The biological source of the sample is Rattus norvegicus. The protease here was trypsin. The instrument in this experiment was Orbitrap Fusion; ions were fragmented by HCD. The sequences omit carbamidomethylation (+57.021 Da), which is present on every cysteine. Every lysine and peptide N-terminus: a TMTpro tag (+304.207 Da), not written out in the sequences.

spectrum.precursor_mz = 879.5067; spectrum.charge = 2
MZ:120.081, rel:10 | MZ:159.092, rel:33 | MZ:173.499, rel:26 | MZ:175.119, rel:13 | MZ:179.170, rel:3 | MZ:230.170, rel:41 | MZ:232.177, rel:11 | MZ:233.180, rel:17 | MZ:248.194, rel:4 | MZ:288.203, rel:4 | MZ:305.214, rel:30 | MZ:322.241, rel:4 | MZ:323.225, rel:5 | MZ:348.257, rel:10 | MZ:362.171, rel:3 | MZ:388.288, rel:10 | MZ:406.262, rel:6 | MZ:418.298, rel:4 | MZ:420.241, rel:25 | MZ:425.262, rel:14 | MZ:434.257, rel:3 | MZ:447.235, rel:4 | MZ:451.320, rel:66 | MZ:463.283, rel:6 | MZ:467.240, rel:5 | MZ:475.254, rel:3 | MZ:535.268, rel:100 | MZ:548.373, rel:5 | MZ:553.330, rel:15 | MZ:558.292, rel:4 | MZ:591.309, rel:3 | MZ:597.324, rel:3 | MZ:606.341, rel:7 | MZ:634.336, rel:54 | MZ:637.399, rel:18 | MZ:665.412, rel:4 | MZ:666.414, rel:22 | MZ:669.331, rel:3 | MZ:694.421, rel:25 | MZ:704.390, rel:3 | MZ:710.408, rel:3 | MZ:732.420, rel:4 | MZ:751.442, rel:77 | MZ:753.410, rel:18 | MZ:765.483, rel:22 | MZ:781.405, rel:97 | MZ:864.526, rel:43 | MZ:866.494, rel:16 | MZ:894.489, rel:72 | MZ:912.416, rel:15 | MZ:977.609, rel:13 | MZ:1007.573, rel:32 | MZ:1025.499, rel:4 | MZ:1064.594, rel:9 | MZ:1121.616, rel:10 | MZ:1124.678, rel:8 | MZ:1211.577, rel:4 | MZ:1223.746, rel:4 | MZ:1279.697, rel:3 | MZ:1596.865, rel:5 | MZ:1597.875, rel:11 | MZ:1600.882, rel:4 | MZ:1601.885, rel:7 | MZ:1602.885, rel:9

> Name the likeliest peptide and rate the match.
- DDVFIIGGWK [99%]

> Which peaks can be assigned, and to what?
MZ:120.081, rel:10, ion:F immonium | MZ:159.092, rel:33, ion:W immonium | MZ:173.499, rel:26, ion:none | MZ:175.119, rel:13, ion:none | MZ:179.170, rel:3, ion:none | MZ:230.170, rel:41, ion:none | MZ:232.177, rel:11, ion:none | MZ:233.180, rel:17, ion:none | MZ:248.194, rel:4, ion:none | MZ:288.203, rel:4, ion:none | MZ:305.214, rel:30, ion:intact tag | MZ:322.241, rel:4, ion:none | MZ:323.225, rel:5, ion:none | MZ:348.257, rel:10, ion:none | MZ:362.171, rel:3, ion:int(DVF) | MZ:388.288, rel:10, ion:none | MZ:406.262, rel:6, ion:none | MZ:418.298, rel:4, ion:none | MZ:420.241, rel:25, ion:b_1 | MZ:425.262, rel:14, ion:none | MZ:434.257, rel:3, ion:none | MZ:447.235, rel:4, ion:none | MZ:451.320, rel:66, ion:y_1 | MZ:463.283, rel:6, ion:none | MZ:467.240, rel:5, ion:none | MZ:475.254, rel:3, ion:int(DVFI) | MZ:535.268, rel:100, ion:b_2 | MZ:548.373, rel:5, ion:none | MZ:553.330, rel:15, ion:none | MZ:558.292, rel:4, ion:none | MZ:591.309, rel:3, ion:none | MZ:597.324, rel:3, ion:none | MZ:606.341, rel:7, ion:a_3 | MZ:634.336, rel:54, ion:b_3 | MZ:637.399, rel:18, ion:y_2 | MZ:665.412, rel:4, ion:none | MZ:666.414, rel:22, ion:none | MZ:669.331, rel:3, ion:none | MZ:694.421, rel:25, ion:y_3 | MZ:704.390, rel:3, ion:none | MZ:710.408, rel:3, ion:none | MZ:732.420, rel:4, ion:none | MZ:751.442, rel:77, ion:y_4 | MZ:753.410, rel:18, ion:a_4 | MZ:765.483, rel:22, ion:none | MZ:781.405, rel:97, ion:b_4 | MZ:864.526, rel:43, ion:y_5 | MZ:866.494, rel:16, ion:a_5 | MZ:894.489, rel:72, ion:b_5 | MZ:912.416, rel:15, ion:none | MZ:977.609, rel:13, ion:y_6 | MZ:1007.573, rel:32, ion:b_6 | MZ:1025.499, rel:4, ion:none | MZ:1064.594, rel:9, ion:b_7 | MZ:1121.616, rel:10, ion:b_8 | MZ:1124.678, rel:8, ion:y_7 | MZ:1211.577, rel:4, ion:none | MZ:1223.746, rel:4, ion:y_8 | MZ:1279.697, rel:3, ion:none | MZ:1596.865, rel:5, ion:none | MZ:1597.875, rel:11, ion:none | MZ:1600.882, rel:4, ion:none | MZ:1601.885, rel:7, ion:none | MZ:1602.885, rel:9, ion:none

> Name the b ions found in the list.
b1, b2, b3, b4, b5, b6, b7 and b8.

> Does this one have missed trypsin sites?
Missed sites: 0.

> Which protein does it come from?
Kelch-like protein 11 (Klhl11, D3ZPJ1), residues 610 to 619.

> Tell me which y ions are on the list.
y1, y2, y3, y4, y5, y6, y7 and y8.